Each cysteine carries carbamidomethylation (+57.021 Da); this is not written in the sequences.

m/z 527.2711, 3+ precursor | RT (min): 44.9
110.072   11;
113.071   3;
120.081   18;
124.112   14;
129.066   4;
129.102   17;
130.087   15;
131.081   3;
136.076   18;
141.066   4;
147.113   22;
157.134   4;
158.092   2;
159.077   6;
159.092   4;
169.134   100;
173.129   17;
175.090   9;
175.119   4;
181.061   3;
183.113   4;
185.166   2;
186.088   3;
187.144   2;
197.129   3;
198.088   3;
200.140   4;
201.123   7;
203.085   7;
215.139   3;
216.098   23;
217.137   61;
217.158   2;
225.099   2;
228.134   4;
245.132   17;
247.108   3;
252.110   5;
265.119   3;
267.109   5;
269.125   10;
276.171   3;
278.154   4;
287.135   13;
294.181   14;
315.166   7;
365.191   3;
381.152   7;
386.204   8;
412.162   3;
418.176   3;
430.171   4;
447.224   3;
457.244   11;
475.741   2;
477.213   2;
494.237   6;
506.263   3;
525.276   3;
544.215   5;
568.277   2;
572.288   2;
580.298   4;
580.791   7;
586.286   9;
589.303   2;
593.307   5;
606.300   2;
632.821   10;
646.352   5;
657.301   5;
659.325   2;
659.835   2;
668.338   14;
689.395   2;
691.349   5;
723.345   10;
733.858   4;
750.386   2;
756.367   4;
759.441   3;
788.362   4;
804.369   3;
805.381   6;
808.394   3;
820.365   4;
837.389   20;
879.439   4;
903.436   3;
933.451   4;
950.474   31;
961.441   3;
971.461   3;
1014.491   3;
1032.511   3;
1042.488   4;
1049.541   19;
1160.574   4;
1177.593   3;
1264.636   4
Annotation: imm. H (110.07), imm. F (120.08), y1-H2O (129.10), y1-NH3 (130.09), internal-AS-CO (131.08), imm. Y (136.08), internal-AS-H2O (141.07), y1 (147.11), internal-AS (159.08), internal-MA-CO (175.09), internal-SQ-H2O (198.09), internal-QV-CO (200.14), internal-MA (203.09), internal-SQ (216.10), a2 (217.14), internal-QV (228.13), b2 (245.13), internal-NH (252.11), internal-HE (267.11), internal-ASQ-H2O (269.13), y2-H2O (276.17), internal-ASQ (287.14), y2 (294.18), internal-SQV (315.17), internal-LNH (365.19), internal-NHE (381.15), internal-ASQV (386.20), internal-HEY-H2O (412.16), internal-MASQ (418.18), internal-HEY (430.17), y3 (457.24), y7^2 (475.74), internal-LNHE (494.24), y8^2 (525.28), internal-NHEY (544.22), y4-H2O (568.28), y9-H2O^2 (580.30), y9-NH3^2 (580.79), y4 (586.29), y9^2 (589.30), y10^2 (632.82), y11^2 (668.34), y5 (723.35), y12^2 (733.86), y6-NH3 (820.37), y6 (837.39), y7-NH3 (933.45), y7 (950.47), y8-NH3 (1032.51), y8 (1049.54), y9-NH3 (1160.57), y9 (1177.59), y10 (1264.64)
ID: LMASQVLNHEYFK
Est. probability: 0.99
Modifications: none
Calculated mass: 1578.7864 Da
Mass error: +3.2 ppm
Bond coverage: 12 of 12
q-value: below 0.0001
Neutral mass: 1578.791 Da
Residues whose order the peaks leave open: none

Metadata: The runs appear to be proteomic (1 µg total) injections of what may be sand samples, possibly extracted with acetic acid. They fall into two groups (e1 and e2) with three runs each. Protein cleavage by trypsin. Fragmentation mode: HCD.